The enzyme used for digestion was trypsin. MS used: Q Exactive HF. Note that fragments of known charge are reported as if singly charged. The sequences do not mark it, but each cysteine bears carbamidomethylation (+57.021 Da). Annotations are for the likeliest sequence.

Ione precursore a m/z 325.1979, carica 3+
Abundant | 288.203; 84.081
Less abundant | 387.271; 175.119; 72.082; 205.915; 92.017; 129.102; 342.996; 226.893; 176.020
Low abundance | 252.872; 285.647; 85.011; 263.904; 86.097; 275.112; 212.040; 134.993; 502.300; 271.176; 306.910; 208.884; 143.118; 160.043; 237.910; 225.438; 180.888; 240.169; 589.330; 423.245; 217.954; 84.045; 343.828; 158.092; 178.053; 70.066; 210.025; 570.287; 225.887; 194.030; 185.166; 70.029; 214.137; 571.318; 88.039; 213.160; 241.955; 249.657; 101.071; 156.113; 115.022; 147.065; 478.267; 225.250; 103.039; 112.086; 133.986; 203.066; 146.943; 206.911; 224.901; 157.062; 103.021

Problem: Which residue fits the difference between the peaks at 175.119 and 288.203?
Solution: It works out to 113.084, which fits leucine or isoleucine (L/I) (residue mass 113.084).

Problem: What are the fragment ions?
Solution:
y1+: 175.119
y2+: 288.203
y3+: 387.271
y4+: 502.300
y5+: 589.330
y7++: 423.245
b2++: 129.102
y1-NH3+: 158.092
y2-NH3+: 271.176
y5-H2O+: 571.318
b2-NH3+: 240.169
b5-NH3+: 570.287
b5-NH3++: 285.647
internal-VL-CO: 185.166
internal-SD: 203.066
internal-VL: 213.160
imm(V): 72.082
imm(Q-NH3): 84.045
imm(K-NH3): 84.081
imm(L/I): 86.097
imm(D): 88.039
imm(Q): 101.071
imm(R-NH3): 112.086

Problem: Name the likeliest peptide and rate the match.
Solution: KKQSDVLR [high]

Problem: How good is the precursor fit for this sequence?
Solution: Against the calculated m/z of 325.1978, the error is +0.2 ppm.

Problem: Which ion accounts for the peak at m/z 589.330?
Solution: The signal at m/z 589.330 corresponds to y5+, namely the last 5 residues (SDVLR), charge 1+.

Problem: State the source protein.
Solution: Large ribosomal subunit protein eL15A (RPL15A, P05748, Saccharomyces cerevisiae), residues 13 to 20 (other genes whose proteins hold it: 2).

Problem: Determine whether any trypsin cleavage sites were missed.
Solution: Cleavage did not occur after K1 and K2; the total is 2.